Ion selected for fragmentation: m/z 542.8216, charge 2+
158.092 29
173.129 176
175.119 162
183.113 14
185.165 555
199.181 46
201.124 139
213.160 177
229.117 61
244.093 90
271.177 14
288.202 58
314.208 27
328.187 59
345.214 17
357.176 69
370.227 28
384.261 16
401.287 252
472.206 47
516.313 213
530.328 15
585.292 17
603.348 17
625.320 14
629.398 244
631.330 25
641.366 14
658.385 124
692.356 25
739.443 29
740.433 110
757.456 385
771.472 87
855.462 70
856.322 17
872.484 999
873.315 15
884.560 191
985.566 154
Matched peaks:
* 158.092 = y1-NH3
* 175.119 = y1
* 185.165 = a2
* 213.160 = b2
* 229.117 = LD internal
* 244.093 = DQ internal
* 271.177 = y2-NH3
* 288.202 = y2
* 328.187 = b3
* 357.176 = LDQ internal
* 370.227 = y6-H2O++
* 384.261 = y3-NH3
* 401.287 = y3
* 472.206 = DQLD internal
* 516.313 = y4
* 629.398 = y5
* 739.443 = y6-H2O
* 740.433 = y6-NH3
* 757.456 = y6
* 855.462 = y7-NH3
* 872.484 = y7
* 985.566 = y8
Top candidate: VLDQLDLLR (near certain)
PTMs: none
Formula: C48H85N13O15
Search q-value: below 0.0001
Source protein: Cell shape-determining protein MreB (mreB, A0A150WCL3)
Probable co-eluting peptide: TVLIQELIR (2+), giving b2 201.124, b3 314.208, y4 530.328, y5 658.385, y6 771.472, y7 884.560

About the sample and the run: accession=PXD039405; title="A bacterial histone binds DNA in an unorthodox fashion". Recorded for this sample: organism: Bdellovibrio bacteriovorus; material: cells; extract: whole cell extract; method: Q Exactive, HCD, 120 min gradient. The protease here was trypsin. Acquired with HCD fragmentation.